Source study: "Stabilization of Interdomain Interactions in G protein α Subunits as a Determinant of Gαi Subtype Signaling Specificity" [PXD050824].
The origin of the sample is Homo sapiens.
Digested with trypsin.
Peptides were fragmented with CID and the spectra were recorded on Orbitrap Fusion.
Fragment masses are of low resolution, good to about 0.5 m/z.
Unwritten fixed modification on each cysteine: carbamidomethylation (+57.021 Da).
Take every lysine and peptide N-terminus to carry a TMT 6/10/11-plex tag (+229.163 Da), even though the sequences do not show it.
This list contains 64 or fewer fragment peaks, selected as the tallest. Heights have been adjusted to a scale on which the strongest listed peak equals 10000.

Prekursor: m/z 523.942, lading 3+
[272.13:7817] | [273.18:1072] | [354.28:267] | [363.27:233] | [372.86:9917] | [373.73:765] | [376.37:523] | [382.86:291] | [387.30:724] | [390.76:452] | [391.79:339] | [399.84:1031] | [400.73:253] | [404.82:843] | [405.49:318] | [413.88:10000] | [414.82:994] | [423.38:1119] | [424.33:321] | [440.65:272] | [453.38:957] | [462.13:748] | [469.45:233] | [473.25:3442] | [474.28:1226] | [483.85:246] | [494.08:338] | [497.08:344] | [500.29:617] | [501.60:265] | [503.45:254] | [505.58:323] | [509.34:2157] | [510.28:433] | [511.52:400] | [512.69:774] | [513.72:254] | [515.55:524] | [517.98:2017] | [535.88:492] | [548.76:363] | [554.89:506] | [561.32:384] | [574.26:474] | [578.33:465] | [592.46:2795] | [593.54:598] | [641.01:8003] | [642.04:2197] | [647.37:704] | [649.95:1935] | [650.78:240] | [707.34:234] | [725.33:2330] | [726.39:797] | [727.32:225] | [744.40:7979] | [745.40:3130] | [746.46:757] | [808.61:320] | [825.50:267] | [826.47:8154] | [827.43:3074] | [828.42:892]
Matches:
  SSSSFTPFIDPR (99%)
Mods: only the fixed ones | Elemental formula: C68[13C]4H109N16[15N]O22 | Theoretical neutral mass: 1568.8038 Da | Share of listed intensity explained: 77% | Bond coverage: 7 of 11 | Protein match: Mitogen-activated protein kinase kinase kinase kinase 4 (MAP4K4, O95819) | Position in protein: 852-863 | Taxon: Homo sapiens | Residues whose order the peaks leave open: S1-S4, P11-R12
Matched peaks: 413.88: b6^2+, 372.86: y6^2+, 826.47: b6, 641.01: b10-H2O^2+, 744.40: y6, 272.13: y2, 473.25: b3-H2O, 745.40: y6 13C, 827.43: b6 13C, 592.46: b9^2+, 725.33: b5, 517.98: prec-H2O^3+, 649.95: b10^2+, 474.28: b3-H2O 13C, 423.38: y7^2+, 453.38: b7-H2O^2+, 404.82: b6-H2O^2+, 387.30: y3, 647.37: y5, 500.29: y4, 578.33: b4